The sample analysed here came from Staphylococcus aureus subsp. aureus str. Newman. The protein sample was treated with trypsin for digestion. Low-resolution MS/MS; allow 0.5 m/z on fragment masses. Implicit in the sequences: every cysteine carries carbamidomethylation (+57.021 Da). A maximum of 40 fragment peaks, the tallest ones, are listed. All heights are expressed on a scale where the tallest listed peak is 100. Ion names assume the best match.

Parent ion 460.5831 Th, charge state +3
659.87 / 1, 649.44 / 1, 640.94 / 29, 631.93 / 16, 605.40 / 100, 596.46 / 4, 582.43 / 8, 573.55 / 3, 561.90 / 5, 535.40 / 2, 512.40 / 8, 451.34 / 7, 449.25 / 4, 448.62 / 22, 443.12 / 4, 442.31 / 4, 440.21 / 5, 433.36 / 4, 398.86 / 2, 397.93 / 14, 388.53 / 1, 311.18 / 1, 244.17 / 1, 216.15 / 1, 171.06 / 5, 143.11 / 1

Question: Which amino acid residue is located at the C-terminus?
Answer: Lysine (K)

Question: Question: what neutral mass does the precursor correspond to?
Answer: Applying (m/z − 1.00728) × 3 yields 1378.727 Da.

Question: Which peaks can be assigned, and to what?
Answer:
512.40 → y8 2+
561.90 → y9 2+
605.40 → y10 2+
640.94 → y11 2+
171.06 → b2
596.46 → y10-H2O 2+
397.93 → y10-H2O 3+
631.93 → y11-H2O 2+

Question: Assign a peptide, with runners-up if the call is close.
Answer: VASVNIM[+15.9949]NYKPK
ID confidence: 99%